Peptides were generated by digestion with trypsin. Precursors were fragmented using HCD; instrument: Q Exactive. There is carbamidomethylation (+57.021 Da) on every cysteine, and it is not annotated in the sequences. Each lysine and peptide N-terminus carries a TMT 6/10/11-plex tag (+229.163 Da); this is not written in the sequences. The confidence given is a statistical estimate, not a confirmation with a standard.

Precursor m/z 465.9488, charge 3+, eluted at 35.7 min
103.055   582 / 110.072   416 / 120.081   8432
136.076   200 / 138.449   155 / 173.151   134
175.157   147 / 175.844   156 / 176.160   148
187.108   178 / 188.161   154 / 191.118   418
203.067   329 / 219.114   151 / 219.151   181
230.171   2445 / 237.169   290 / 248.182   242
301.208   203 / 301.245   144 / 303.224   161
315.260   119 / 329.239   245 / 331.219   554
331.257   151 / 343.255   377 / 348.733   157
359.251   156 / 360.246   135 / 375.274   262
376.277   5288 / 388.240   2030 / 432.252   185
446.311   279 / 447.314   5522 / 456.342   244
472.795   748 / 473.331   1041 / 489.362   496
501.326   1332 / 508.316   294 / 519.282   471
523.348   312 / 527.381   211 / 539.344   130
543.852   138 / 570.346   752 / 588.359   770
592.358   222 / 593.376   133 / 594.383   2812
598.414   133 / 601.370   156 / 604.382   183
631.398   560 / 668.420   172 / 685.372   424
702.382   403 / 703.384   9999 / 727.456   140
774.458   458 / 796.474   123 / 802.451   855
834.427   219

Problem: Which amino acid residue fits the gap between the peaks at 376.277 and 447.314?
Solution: The gap is 71.037, which matches alanine (A), residue mass 71.037.

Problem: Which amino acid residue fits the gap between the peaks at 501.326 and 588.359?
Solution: That is a gap of 87.033, so it matches serine (S) (residue mass 87.032).

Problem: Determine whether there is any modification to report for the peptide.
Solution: No, nothing to report.

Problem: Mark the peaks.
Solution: 376.277 [y1 +K], 447.314 [y2 +A], 594.383 [y3 +F], 331.219 [b1 +T], 388.240 [b2 +G], 501.326 [b3 +I], 588.359 [b4 +S], 703.384 [b5 +D], 802.451 [b6 +V], 359.251 [y1-NH3], 570.346 [b4-H2O], 685.372 [b5-H2O], 303.224 [a1], 360.246 [a2], 473.331 [a3], 774.458 [a6], 191.118 [internal-FA-CO], 203.067 [internal-SD], 219.114 [internal-FA], 120.081 [imm. F], 230.171 [cleaved tag]

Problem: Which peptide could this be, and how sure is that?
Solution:
1. TGISDVFAK [0.99]